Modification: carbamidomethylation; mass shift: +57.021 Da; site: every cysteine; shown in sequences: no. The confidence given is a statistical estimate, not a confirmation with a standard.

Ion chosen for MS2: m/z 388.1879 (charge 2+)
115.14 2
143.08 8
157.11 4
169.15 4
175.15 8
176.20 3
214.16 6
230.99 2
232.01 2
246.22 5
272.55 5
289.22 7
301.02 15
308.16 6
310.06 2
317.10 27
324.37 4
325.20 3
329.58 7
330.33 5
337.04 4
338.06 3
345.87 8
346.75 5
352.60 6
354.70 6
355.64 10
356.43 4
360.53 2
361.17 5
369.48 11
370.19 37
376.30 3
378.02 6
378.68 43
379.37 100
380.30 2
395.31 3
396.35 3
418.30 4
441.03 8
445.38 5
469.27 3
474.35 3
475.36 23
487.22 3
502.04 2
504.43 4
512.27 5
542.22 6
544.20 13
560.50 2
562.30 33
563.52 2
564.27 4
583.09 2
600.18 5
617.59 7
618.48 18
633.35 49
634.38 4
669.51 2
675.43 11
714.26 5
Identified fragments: 175.15 (y1), 289.22 (y3), 418.30 (y4), 475.36 (y5), 562.30 (y6), 633.35 (y7), 317.10 (y7^2+), 143.08 (b2), 487.22 (b6), 544.20 (b7), 157.11 (y1-H2O), 469.27 (b6-H2O), 115.14 (a2), 379.37 (precursor-H2O^2+), 634.38 (y7 isotope)
Potential peptides:
#1 AAASGEGGR, 99%
Molecular formula: C29H50N12O13; Calculated monoisotopic mass: 774.3620 Da; Mass error: -1.0 ppm; Intensity explained: 47%; Bonds covered: 7 of 8; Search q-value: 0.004; Protein: Major ampullate spidroin 3B variant 1 (MaSp3B1, A0A8X6QY90); Position in protein: 236-244; Organism: Nephila pilipes; Order not fixed by the main ion series: none

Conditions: In terms of species, the sample is from Nephila pilipes. The digesting enzyme was trypsin. For these measurements the instrument was LTQ Orbitrap. The fragment scans are low resolution (about ±0.5 m/z).